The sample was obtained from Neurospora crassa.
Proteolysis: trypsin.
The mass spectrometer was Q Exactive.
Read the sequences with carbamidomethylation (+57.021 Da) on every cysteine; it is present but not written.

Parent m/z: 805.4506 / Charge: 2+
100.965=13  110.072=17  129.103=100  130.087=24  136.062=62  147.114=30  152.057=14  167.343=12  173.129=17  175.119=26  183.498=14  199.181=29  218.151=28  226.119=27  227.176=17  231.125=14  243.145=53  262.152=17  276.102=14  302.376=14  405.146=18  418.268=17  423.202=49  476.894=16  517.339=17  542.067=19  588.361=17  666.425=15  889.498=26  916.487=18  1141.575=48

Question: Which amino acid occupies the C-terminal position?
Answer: Lysine, symbol K.

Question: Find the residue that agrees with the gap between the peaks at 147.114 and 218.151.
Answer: It works out to 71.037, which fits alanine (A) (residue mass 71.037).

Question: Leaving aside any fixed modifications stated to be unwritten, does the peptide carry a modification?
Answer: No, nothing to report.

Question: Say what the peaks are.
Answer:
147.114: y1
218.151: y2
418.268: y4
517.339: y5
889.498: y8
1141.575: y10
227.176: b2
129.103: y1-H2O
130.087: y1-NH3
588.361: b5-H2O
199.181: a2
110.072: Imm-H

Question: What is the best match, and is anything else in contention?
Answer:
#1 ILNKHDDKEVSLAK [0.99]